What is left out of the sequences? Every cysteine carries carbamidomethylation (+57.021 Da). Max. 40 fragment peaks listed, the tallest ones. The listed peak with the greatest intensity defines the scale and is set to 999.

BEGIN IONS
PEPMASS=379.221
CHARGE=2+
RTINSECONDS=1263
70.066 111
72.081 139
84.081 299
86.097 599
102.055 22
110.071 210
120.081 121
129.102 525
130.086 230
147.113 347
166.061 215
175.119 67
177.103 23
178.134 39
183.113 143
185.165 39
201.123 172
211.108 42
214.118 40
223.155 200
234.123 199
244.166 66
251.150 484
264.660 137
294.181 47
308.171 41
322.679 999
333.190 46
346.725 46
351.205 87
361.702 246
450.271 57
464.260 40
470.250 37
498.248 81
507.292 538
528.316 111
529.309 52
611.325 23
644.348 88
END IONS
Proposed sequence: LHGVGFK
Est. probability: 99%
Modified residues: none
Monoisotopic mass: 756.4283 Da
Cleavages seen: 6 of 6
From protein: Large ribosomal subunit protein eL31 (100117921, A0A7M7H4W1)
Protein's organism: Nasonia vitripennis
Neutral mass: 756.427 Da
Fragment matches: 72.081 -> imm. V; 84.081 -> imm. K-NH3; 86.097 -> imm. L/I; 110.071 -> imm. H; 120.081 -> imm. F; 129.102 -> y1-H2O; 130.086 -> y1-NH3; 147.113 -> y1; 214.118 -> internal-GVG; 223.155 -> a2; 251.150 -> b2; 294.181 -> y2; 308.171 -> b3; 322.679 -> y6++; 333.190 -> y3-H2O; 351.205 -> y3; 450.271 -> y4; 464.260 -> b5; 507.292 -> y5; 611.325 -> b6; 644.348 -> y6

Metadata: Sampled organism(s): Nasonia vitripennis. Proteins were cut into peptides with trypsin. The instrument used was Q Exactive HF.